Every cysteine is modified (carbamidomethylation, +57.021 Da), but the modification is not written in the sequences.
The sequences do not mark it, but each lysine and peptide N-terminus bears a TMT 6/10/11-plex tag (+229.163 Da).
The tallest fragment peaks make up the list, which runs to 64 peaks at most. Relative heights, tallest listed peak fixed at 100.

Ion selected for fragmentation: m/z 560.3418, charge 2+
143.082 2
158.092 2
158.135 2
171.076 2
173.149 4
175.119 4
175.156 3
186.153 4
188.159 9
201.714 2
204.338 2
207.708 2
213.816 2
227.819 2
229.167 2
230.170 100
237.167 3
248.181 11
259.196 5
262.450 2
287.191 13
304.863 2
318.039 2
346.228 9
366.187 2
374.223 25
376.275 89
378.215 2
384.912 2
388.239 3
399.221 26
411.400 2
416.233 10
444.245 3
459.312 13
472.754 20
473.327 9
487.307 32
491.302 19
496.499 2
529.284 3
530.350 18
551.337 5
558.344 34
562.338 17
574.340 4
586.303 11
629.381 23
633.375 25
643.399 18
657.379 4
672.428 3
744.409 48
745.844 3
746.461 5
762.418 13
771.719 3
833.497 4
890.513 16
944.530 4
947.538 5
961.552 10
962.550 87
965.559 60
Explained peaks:
376.275 → y1 +K
491.302 → y2 +D
562.338 → y3 +A
633.375 → y4 +A
746.461 → y5 +L
833.497 → y6 +S
287.191 → b1 +G
374.223 → b2 +S
487.307 → b3 +L
558.344 → b4 +A
629.381 → b5 +A
744.409 → b6 +D
259.196 → a1
346.228 → a2
459.312 → a3
530.350 → a4
551.337 → precursor-18^2
143.082 → internal-AA
230.170 → intact tag
Peptide call: GSLAADK
Confidence in the match: 99%
PTMs: only the fixed ones; Theoretical neutral mass: 1118.6701 Da; Mass error: -1.0 ppm; Intensity explained: 56%; Protein match: Peroxisomal multifunctional enzyme type 2 (HSD17B4, P51659); Location: 51-57; Taxon: Homo sapiens; Neutral mass: 1118.669 Da; Stretches of unproven order: none

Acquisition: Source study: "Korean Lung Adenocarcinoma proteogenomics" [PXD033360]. In terms of species, the sample is from Homo sapiens. Conditions of this sample: material: lung tissue; clinical group: never-smoker lung adenocarcinoma without EGFR or ALK alteration; extract: tryptic peptides, high-pH reversed-phase fraction, global proteome; fraction: 19. The enzyme used for digestion was trypsin. The spectra come from Q Exactive, and fragmentation was by HCD.